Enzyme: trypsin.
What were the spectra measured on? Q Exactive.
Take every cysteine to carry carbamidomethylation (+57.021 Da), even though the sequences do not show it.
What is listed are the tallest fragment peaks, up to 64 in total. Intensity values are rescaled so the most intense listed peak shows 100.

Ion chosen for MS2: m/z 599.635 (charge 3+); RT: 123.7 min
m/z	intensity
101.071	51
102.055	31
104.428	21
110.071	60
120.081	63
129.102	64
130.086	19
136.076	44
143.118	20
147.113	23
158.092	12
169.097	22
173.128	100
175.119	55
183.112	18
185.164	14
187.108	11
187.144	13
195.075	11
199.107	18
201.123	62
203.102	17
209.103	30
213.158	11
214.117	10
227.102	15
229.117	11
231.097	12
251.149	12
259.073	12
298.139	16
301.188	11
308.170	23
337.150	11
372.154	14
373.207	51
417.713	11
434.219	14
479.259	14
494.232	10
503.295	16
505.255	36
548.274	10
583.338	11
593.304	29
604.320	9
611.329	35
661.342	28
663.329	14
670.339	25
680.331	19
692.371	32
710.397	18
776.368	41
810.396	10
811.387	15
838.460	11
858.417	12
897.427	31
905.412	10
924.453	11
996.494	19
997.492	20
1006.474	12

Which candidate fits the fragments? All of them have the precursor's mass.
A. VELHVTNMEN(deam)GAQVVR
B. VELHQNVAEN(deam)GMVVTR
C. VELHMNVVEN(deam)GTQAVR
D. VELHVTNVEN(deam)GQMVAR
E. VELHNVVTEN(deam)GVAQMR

VELHNVVTEN(deam)GVAQMR (E). Matched b and y ions: 4 for A, 3 for B, 3 for C, 7 for D and 12 for E.

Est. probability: 99%
Annotated peaks: 101.071 is Imm-Q; 102.055 is Imm-E; 110.071 is Imm-H; 158.092 is y1-17; 175.119 is y1; 201.123 is a2; 209.103 is y3-17^2+; 229.117 is b2; 434.219 is y3; 479.259 is b4; 494.232 is int(ELHN); 505.255 is y4; 593.304 is b5; 604.320 is y5; 661.342 is y6; 692.371 is b6; 776.368 is y7; 905.412 is y8; 1006.474 is y9